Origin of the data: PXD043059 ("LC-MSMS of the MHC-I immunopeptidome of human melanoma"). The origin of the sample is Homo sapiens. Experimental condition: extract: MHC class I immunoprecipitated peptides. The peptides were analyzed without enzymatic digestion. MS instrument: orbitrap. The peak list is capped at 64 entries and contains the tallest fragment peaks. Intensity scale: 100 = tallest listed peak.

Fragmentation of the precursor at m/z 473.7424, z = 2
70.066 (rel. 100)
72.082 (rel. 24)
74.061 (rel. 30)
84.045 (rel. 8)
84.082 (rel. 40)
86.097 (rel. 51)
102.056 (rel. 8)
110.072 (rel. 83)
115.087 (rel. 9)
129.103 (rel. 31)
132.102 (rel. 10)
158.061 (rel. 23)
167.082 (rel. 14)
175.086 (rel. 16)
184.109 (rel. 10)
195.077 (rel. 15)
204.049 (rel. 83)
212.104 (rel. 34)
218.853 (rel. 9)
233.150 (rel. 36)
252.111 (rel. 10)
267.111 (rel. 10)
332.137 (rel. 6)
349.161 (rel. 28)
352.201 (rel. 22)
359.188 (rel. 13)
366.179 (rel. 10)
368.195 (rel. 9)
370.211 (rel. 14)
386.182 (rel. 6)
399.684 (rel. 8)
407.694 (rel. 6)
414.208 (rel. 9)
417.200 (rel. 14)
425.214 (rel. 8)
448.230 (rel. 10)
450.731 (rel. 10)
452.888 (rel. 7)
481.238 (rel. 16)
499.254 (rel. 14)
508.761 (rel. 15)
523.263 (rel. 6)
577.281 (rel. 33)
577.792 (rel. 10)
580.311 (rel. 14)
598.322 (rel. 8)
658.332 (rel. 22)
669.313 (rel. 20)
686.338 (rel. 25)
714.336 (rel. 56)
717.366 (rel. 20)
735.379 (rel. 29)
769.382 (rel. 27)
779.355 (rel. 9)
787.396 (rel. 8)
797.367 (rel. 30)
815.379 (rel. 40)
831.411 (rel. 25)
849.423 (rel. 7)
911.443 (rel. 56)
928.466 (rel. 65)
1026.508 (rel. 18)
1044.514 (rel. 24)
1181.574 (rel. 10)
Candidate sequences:
1. PNHVEHTL (99%)
PTMs: none
Molecular formula: C41H63N13O13
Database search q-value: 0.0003
From protein: Tensin-1 (TNS1, Q9HBL0)
Position in protein: 518-525
Organism: Homo sapiens
Order not fixed by the main ion series: none
Matched peaks: 70.066 is P immonium; 72.082 is V immonium; 74.061 is T immonium; 84.045 is E-H2O immonium; 86.097 is L/I immonium; 102.056 is E immonium; 110.072 is H immonium; 132.102 is y1; 184.109 is a2; 195.077 is b2-NH3; 212.104 is b2; 233.150 is y2; 252.111 is NH internal; 267.111 is EH internal; 332.137 is b3-NH3; 349.161 is b3; 352.201 is y3-H2O; 359.188 is y6-H2O²⁺; 366.179 is HVE internal; 368.195 is y6²⁺; 370.211 is y3; 399.684 is b7-NH3²⁺; 425.214 is y7²⁺; 448.230 is b4; 481.238 is y4-H2O; 499.254 is y4; 577.281 is b5; 580.311 is y5-H2O; 598.322 is y5; 686.338 is a6; 714.336 is b6; 717.366 is y6-H2O; 735.379 is y6; 797.367 is b7-H2O; 815.379 is b7; 831.411 is y7-H2O; 849.423 is y7